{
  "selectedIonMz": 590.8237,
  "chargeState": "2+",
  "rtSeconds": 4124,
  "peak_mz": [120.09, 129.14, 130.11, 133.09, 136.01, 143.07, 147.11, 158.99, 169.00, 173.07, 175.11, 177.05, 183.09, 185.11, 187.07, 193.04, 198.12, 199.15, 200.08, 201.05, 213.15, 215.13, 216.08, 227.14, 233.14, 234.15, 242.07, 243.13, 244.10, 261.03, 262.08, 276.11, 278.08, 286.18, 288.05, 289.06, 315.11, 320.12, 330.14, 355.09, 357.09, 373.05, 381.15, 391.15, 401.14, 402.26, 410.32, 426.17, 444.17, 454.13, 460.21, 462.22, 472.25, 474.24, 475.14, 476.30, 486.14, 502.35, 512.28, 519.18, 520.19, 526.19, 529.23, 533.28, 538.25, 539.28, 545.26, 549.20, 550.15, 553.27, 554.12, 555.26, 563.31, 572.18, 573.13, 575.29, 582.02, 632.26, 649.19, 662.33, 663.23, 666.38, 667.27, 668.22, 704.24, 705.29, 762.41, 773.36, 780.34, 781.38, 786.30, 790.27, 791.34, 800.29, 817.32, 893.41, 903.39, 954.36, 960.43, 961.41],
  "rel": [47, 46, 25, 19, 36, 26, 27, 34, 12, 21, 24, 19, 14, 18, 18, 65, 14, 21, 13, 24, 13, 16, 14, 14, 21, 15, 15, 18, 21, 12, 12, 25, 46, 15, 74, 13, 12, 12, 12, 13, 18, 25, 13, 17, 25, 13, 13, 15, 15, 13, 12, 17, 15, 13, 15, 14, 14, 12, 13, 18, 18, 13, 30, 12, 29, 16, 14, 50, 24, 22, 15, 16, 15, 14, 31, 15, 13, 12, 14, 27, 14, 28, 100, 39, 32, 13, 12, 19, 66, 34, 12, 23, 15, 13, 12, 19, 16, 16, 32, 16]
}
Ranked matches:
  (cam)-YGLQLPAFSK | likely, 80%
Precursor neutral mass: 1179.633 Da
Ion assignments:
m/z 120.09: imm(F)
m/z 129.14: y1-H2O
m/z 136.01: imm(Y)
m/z 147.11: y1
m/z 193.04: a1
m/z 278.08: b2
m/z 373.05: b3-H2O
m/z 381.15: y3
m/z 391.15: b3
m/z 519.18: b4
m/z 549.20: y5
m/z 550.15: y5 isotope
m/z 582.02: precursor-H2O²⁺
m/z 632.26: b5
m/z 662.33: y6
m/z 663.23: y6 isotope
m/z 773.36: y7-NH3
m/z 800.29: b7
m/z 903.39: y8
m/z 960.43: y9
m/z 961.41: y9 isotope

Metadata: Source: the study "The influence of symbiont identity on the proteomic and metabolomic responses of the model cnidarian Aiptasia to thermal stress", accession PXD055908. Source organism: Exaiptasia diaphana. The protease here was trypsin. The mass spectrometer used was Orbitrap Fusion Lumos, with HCD as the fragmentation method. MS2 resolution: low (0.5 m/z tolerance).